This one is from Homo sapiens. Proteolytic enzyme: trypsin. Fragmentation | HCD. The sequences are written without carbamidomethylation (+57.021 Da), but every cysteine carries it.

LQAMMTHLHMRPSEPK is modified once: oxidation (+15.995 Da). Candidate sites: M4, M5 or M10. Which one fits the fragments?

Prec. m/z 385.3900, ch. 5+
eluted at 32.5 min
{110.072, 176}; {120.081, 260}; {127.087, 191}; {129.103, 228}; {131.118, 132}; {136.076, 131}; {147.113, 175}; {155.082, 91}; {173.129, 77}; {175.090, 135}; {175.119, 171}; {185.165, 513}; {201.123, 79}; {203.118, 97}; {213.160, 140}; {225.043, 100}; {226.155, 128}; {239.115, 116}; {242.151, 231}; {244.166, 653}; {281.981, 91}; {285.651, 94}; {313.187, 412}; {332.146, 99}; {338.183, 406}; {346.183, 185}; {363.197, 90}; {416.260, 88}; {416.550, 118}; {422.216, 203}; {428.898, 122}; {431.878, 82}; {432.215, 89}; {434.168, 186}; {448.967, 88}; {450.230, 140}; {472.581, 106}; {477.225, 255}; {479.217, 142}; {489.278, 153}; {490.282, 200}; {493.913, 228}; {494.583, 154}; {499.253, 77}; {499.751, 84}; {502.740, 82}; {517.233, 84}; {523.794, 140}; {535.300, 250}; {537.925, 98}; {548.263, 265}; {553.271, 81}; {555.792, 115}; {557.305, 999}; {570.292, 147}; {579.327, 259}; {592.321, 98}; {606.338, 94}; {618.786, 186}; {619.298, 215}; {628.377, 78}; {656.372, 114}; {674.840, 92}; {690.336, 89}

M10 carries the modification: LQAMMTHLHM[+15.9949]RPSEPK. y10^3 at 416.550, y11^3 at 450.230 and y9^2 at 555.792 can be matched with the modification on M10, but not with it on M5. Judged by y10^3 at 416.550, y11^3 at 450.230 and y12^3 at 493.913, the fit is to M10 and not to M4.

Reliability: 0.90
Annotation:
- 110.072: imm. H
- 129.103: y1-H2O
- 147.113: y1
- 226.155: y2-H2O
- 242.151: b2
- 244.166: y2
- 313.187: b3
- 416.550: y10^3
- 450.230: y11^3
- 493.913: y12^3
- 499.253: y8^2
- 499.751: y8^2 13C
- 523.794: y9-CH4SO^2
- 555.792: y9^2
- 674.840: y11^2